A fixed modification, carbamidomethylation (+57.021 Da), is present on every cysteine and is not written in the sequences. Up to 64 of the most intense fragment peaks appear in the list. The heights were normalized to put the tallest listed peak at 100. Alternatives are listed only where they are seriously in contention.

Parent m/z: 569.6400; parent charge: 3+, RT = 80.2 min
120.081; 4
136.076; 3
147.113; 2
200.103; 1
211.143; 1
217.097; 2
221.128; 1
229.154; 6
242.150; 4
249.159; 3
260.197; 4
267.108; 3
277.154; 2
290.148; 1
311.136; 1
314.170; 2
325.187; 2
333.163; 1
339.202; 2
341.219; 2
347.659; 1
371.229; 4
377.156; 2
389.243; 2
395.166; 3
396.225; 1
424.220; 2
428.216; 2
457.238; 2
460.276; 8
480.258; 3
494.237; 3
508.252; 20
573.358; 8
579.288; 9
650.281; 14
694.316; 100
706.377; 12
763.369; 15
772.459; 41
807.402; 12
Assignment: HEQIADLQAQIAELK - very strong
Mods: none | Calculated mass: 1705.8999 Da | Matched intensity: 75% | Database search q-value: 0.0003 | Protein match: Myosin-11 (MYH11, P35749) | Location: 1068-1082 | Order taken from the database: H1-E2, A9-Q10
Peak annotations: 147.113 (y1), 260.197 (y2), 389.243 (y3), 460.276 (y4), 573.358 (y5), 772.459 (y7), 267.108 (b2), 395.166 (b3), 508.252 (b4), 579.288 (b5), 290.148 (b5 2+), 694.316 (b6), 347.659 (b6 2+), 807.402 (b7), 371.229 (y3-H2O), 377.156 (b3-H2O), 480.258 (a4), 200.103 (internal QA), 242.150 (internal QI), 314.170 (internal IAE), 428.216 (internal QIAD)

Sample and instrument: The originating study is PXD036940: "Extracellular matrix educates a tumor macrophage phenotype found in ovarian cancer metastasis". Sample species: Homo sapiens. The study asks whether the tumor extracellular matrix directly educates tumor-associated macrophage phenotypes in ovarian cancer omental metastasis. Patient metastatic tissues were decellularized, and their ECM composition was profiled by ECM-focused proteomics; these profiles were grouped into ECM composition groups and related to disease score and immune cell counts. Monocytes were then cultured on the decellularized tissues. Sample conditions: clinical group: ovarian cancer metastasis; extract: ECM enrichment, urea solubilization, trypsin digest. Protein cleavage by trypsin. Data were collected on Q Exactive.